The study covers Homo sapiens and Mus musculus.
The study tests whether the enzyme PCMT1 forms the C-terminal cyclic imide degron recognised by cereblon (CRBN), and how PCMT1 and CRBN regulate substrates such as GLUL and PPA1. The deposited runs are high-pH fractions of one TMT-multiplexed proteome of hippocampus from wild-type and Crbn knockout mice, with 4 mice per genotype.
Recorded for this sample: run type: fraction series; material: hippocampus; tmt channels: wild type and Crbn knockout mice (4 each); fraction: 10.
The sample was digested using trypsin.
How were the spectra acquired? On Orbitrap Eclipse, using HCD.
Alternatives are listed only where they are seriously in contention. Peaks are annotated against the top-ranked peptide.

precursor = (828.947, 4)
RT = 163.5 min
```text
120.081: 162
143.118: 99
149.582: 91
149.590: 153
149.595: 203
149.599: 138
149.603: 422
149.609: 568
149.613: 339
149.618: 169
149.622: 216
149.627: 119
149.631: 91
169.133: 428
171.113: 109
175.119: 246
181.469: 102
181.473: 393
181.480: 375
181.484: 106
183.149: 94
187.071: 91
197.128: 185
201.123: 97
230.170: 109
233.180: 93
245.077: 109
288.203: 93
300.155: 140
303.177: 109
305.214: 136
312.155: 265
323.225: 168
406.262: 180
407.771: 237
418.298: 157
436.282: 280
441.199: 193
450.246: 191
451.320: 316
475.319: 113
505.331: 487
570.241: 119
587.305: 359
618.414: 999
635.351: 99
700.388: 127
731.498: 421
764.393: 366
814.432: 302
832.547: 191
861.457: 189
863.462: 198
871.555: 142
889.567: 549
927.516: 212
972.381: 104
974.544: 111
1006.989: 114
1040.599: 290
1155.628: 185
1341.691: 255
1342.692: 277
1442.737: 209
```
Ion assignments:
y1 +R: 175.119
y2 +Q: 303.177
y3 +F: 450.246
y4 +H: 587.305
y5 +I: 700.388
y6 +N: 814.432
y7 +L: 927.516
y8 +L: 1040.599
y9 +D: 1155.628
y11 +GE: 1341.691
y12 +T: 1442.737
b1 +[TMTpro]-T: 406.262
b2 +V: 505.331
b3 +L: 618.414
b4 +L: 731.498
b5 +T: 832.547
b6 +G: 889.567
b6-H2O: 871.555
internal GLE: 300.155
internal PVD: 312.155
internal PVDE: 441.199
internal PVDEE: 570.241
immonium F: 120.081
tag ion: 305.214
y11 13C: 1342.692
Candidate sequences:
#1 [TMTpro]-TVLLTGLEGIPVDEETGEDLLNIHFQR (prob. 99%)
Modifications: a TMTpro tag on the N-terminus
Elemental formula: C141[13C]7H239N35[15N]2O48
Share of listed intensity explained: 48%
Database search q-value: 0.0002
Protein match: N-myc-interactor (Nmi, O35309)
Species: Mus musculus
Precursor neutral mass: 3311.759 Da